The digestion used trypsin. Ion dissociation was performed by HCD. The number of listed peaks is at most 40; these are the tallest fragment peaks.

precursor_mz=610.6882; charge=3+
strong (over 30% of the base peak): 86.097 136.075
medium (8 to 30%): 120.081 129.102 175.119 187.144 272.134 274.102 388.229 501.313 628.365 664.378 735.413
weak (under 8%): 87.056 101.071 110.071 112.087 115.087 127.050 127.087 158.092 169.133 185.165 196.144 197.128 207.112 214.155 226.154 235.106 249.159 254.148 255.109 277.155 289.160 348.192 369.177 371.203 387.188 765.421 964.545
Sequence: GDTIKLPVGTIAYLVNR
Reliability: 0.99
Other possibilities: none close
PTMs: none
Calculated monoisotopic mass: 1829.0411 Da
Intensity explained: 79%
Backbone bonds with an ion: 9 of 16
Residues whose order the peaks leave open: G1-T3, K5-L6, P7-I11
Labelled peaks: 175.119 [y1] | 289.160 [y2] | 388.229 [y3] | 501.313 [y4] | 664.378 [y5] | 735.413 [y6] | 274.102 [b3] | 387.188 [b4] | 628.365 [b6] | 158.092 [y1-NH3] | 272.134 [y2-NH3] | 371.203 [y3-NH3] | 369.177 [b4-H2O] | 964.545 [b10-H2O] | 169.133 [PV-CO internal] | 197.128 [PV internal] | 207.112 [AY-CO internal] | 235.106 [AY internal] | 249.159 [YL-CO internal] | 254.148 [PVG internal] | 277.155 [YL internal] | 348.192 [IAY internal] | 86.097 [L/I immonium] | 87.056 [N immonium] | 112.087 [R-NH3 immonium] | 136.075 [Y immonium]